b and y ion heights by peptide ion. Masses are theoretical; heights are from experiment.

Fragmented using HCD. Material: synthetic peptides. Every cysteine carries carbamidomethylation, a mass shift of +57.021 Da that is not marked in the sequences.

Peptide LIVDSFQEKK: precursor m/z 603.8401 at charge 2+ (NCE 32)
147.113  600 "y1"; 227.175  5297 "b2"; 275.208  900 "y2"; 326.244  300 "b3"; 383.708  400 "y6++"; 404.250  500 "y3";
441.222  400 "y7++"; 490.756  2300 "y8++"; 532.309  400 "y4"; 547.298  1000 "y9++"; 679.377  600 "y5"; 766.409  2700 "y6";
881.436  4799 "y7"; 980.505  9999 "y8"; 1093.589  700 "y9"

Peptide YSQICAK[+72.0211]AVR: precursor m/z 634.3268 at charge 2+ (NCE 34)
175.119  9999 "y1"; 251.103  1793 "b2"; 274.187  1339 "y2"; 345.224  1944 "y3"; 379.161  1670 "b3"; 545.341  1997 "y4";
616.378  4228 "y5"

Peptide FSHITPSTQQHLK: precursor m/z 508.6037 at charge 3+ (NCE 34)
147.113  5624 "y1"; 199.132  168 "y3++"; 235.108  723 "b2"; 243.129  229 "b4++"; 260.197  3508 "y2"; 293.653  865 "b5++";
327.190  288 "y5++"; 342.179  1723 "b6++"; 372.167  9638 "b3"; 377.714  1176 "y6++"; 385.695  549 "b7++"; 397.256  5268 "y3";
436.219  211 "b8++"; 469.756  4133 "y8++"; 485.251  4985 "b4"; 520.280  1377 "y9++"; 525.314  3547 "y4"; 586.298  9999 "b5";
632.807  306 "b11++"; 653.373  4345 "y5"; 683.351  629 "b6"; 754.421  6401 "y6"; 770.383  1324 "b7"; 841.453  4760 "y7";
871.431  339 "b8"; 938.505  4079 "y8"; 999.489  296 "b9"; 1039.553  1955 "y9"; 1127.548  840 "b10"; 1152.637  567 "y10"

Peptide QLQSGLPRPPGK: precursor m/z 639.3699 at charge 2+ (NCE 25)
147.113  200 "y1"; 242.150  1800 "b2"; 370.208  1300 "b3"; 398.240  1200 "y4"; 454.769  200 "y9++"; 457.241  400 "b4";
514.262  300 "b5"; 518.799  1899 "y10++"; 554.341  300 "y5"; 566.317  500 "b11++"; 575.341  700 "y11++"; 627.346  1000 "b6";
651.394  9999 "y6"; 764.478  800 "y7"; 821.499  1999 "y8"; 880.500  700 "b8"; 908.531  4199 "y9"; 1036.590  3401 "y10"

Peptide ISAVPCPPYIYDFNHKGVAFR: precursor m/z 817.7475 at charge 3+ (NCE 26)
175.119  200 "y1"; 201.123  400 "b2"; 272.160  1800 "b3"; 371.229  900 "b4"; 549.314  400 "y5"; 677.409  100 "y6";
815.412  100 "y13++"; 863.939  600 "y14++"; 912.465  9999 "y15++"; 928.511  100 "y8"; 992.480  600 "y16++"; 1041.007  6298 "y17++";
1075.580  300 "y9"; 1090.541  200 "y18++"; 1169.576  100 "y20++"; 1190.607  200 "y10"; 1353.670  400 "y11"; 1466.754  200 "y12";
1726.870  200 "y14"; 1823.923  300 "y15"

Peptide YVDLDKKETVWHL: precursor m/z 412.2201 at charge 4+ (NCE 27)
132.102  2400 "y1"; 263.139  1999 "b2"; 269.161  4799 "y2"; 277.658  400 "y4++"; 328.182  400 "y5++"; 331.175  300 "b8+++";
347.534  500 "y8+++"; 378.166  1300 "b3"; 423.571  2500 "y10+++"; 455.240  6298 "y3"; 456.751  500 "y7++"; 461.914  6098 "y11+++";
494.937  9999 "y12+++"; 496.258  500 "b8++"; 520.798  3401 "y8++"; 554.309  1400 "y4"; 578.311  3999 "y9++"; 634.854  5200 "y10++";
655.356  1100 "y5"; 692.367  9398 "y11++"; 784.399  1000 "y6"; 912.494  800 "y7"

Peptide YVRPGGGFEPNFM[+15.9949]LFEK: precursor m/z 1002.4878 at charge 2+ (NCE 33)
147.113  2257 "y1"; 263.139  433 "b2"; 276.155  2490 "y2"; 419.240  3076 "b3"; 423.224  3632 "y3"; 530.764  562 "b10++";
536.308  1916 "y4"; 587.786  1628 "b11++"; 661.320  3442 "b12++"; 683.343  517 "y5"; 734.838  1954 "b13++"; 791.380  626 "b14++";
830.412  311 "y6"; 834.426  1211 "b8"; 963.468  9999 "b9"; 1041.507  1013 "y8"; 1060.521  536 "b10"; 1174.564  3393 "b11";
1321.632  2412 "b12"; 1468.668  1322 "b13"; 1581.752  800 "b14"; 1585.736  646 "y14"; 1728.820  460 "b15"

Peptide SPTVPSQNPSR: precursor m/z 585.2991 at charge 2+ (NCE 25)
185.092  300 "b2"; 286.140  900 "b3"; 359.204  100 "y3"; 385.208  1700 "b4"; 393.199  1200 "y7++"; 442.733  300 "y8++";
473.247  100 "y4"; 541.783  400 "y10++"; 688.337  200 "y6"; 785.390  9999 "y7"; 884.458  400 "y8"; 985.506  500 "y9"

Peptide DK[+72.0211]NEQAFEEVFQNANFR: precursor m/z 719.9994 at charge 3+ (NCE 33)
175.119  2036 "y1"; 316.150  1267 "b2"; 322.187  883 "y2"; 344.151  190 "b5++"; 375.188  112 "y6++"; 379.669  413 "b6++";
430.193  959 "b3"; 436.230  1235 "y3"; 448.722  341 "y7++"; 453.204  381 "b7++"; 507.267  1623 "y4"; 517.725  338 "b8++";
559.236  1427 "b4"; 582.246  151 "b9++"; 621.310  5576 "y5"; 627.299  255 "y10++"; 687.294  1061 "b5"; 749.369  5580 "y6";
758.332  3759 "b6"; 896.437  9999 "y7"; 905.400  1011 "b7"; 995.506  2463 "y8"; 1034.443  669 "b8"; 1124.548  1710 "y9";
1163.485  626 "b9"; 1253.591  976 "y10"; 1262.554  173 "b10"; 1400.659  292 "y11"; 1471.696  155 "y12"

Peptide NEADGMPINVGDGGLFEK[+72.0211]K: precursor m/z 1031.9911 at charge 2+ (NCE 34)
147.113  5654 "y1"; 244.093  1954 "b2"; 347.229  7148 "y2"; 476.271  3574 "y3"; 623.340  2622 "y4"; 1270.537  1023 "b13";
1440.642  3735 "b15"; 1587.711  2529 "b16"; 1716.753  9999 "b17"; 1916.870  785 "b18"